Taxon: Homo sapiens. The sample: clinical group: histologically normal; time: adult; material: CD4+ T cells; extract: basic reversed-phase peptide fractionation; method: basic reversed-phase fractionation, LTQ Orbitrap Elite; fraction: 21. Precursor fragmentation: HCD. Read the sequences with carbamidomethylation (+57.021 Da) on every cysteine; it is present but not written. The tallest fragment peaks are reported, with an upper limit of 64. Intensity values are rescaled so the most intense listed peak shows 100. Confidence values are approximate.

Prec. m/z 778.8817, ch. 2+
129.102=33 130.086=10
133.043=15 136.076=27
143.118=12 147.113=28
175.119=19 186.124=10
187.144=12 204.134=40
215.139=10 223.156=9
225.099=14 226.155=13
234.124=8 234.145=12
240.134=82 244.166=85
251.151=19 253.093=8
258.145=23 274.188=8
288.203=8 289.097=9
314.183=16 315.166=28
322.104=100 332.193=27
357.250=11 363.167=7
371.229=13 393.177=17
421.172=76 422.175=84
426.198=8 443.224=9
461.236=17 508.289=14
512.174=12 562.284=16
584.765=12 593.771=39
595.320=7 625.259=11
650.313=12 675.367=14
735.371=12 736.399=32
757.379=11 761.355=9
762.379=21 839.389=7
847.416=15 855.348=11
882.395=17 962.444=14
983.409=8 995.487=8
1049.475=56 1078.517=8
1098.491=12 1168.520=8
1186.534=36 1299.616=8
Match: [+43.0058]-TILHSDGDLTEQGK
Confidence: firm
PTMs: carbamylation on the N-terminus
Monoisotopic mass: 1555.7478 Da
Mass error: +0.7 ppm
Bonds covered: 11 of 13
Taxon: Homo sapiens
Precursor neutral mass: 1555.749 Da
Residues the ladder does not order: T1-I2, G7-D8
Peak labels:
  129.102 y1-H2O
  130.086 y1-NH3
  147.113 y1
  186.124 y2-H2O
  187.144 int LT-CO
  204.134 y2
  215.139 int LT
  223.156 int LH-CO
  225.099 int HS
  240.134 b2-H2O
  251.151 int LH
  258.145 b2
  314.183 y3-H2O
  315.166 y3-NH3
  332.193 y3
  371.229 b3
  443.224 y4-H2O
  461.236 y4
  508.289 b4
  562.284 y5
  584.765 y11-H2O++
  593.771 y11++
  595.320 b5
  650.313 y12++
  675.367 y6
  847.416 y8
  882.395 b8
  962.444 y9
  995.487 b9
  1049.475 y10
  1078.517 b10-H2O
  1168.520 y11-H2O
  1186.534 y11
  1299.616 y12